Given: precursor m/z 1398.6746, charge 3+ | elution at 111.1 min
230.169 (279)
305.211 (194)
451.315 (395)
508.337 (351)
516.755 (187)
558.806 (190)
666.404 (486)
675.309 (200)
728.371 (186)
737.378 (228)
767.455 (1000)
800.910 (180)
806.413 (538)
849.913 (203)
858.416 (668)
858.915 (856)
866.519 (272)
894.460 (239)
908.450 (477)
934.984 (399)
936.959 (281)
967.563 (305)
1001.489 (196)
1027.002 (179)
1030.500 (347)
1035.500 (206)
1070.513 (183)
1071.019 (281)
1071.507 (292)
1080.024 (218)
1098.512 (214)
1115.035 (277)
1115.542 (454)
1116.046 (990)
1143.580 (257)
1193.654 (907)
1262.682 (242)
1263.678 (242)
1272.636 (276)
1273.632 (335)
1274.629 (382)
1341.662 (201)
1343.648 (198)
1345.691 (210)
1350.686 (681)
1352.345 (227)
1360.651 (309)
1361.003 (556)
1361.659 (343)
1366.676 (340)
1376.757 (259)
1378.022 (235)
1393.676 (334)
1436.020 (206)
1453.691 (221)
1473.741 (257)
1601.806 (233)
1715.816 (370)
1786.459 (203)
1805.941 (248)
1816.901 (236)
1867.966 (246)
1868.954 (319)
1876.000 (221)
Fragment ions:
451.315 y1
508.337 y2
666.404 y4
767.455 y5
866.519 y6
967.563 y7
1193.654 y9
1360.651 y10
1473.741 y11
737.378 y11++
1361.659 y23++
806.413 b5
1030.500 b7
1143.580 b8
1272.636 b9
800.910 b12++
1715.816 b13
858.416 b13++
1115.035 b19++
1262.682 y10-H3PO4
1343.648 y10-NH3
728.371 y11-H2O++
1867.966 y15-H3PO4
1341.662 b10-H2O
849.913 b13-NH3++
1035.500 b17-NH3++
1070.513 b18-H2O++
1071.019 b18-NH3++
305.211 whole tag
858.915 b13++ isotope
1115.542 b19++ isotope
1116.046 b19++ 2nd isotope
1263.678 y10-H3PO4 isotope
1273.632 b9 isotope
1274.629 b9 2nd isotope
1868.954 y15-H3PO4 isotope
Match: (+304.21)-GISEDSHLESLQDVGQSAAPTFM(+15.99)IS(+79.97)PETVTGTGK(+304.21) [almost certain]
Elemental formula: C164[13C]14H288N41[15N]4O66PS
Calculated mass: 4193.0372 Da
Precursor error: -8.4 ppm
Backbone bonds with an ion: 17 of 33
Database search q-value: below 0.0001
Source protein: Microtubule-associated protein 4 (MAP4, P27816)
Species: Homo sapiens
Neutral mass: 4193.002 Da
Residues the ladder does not order: G1-D5, S6-H7, S10-L11, V14-A19, P20-M23, P26-E27, G31-T32

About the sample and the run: Species listed for the study: Homo sapiens and Bos taurus. Experimental condition: strain: Expi293; material: cell line tryptic peptides; treatment: pooled quench conditions; extract: phosphopeptide enriched (Zr IMAC); pooled channels: Tris, hydroxylamine, methylamine quench. The proteins had been digested by trypsin. The mass spectrometer used was Orbitrap Ascend, with HCD as the fragmentation method.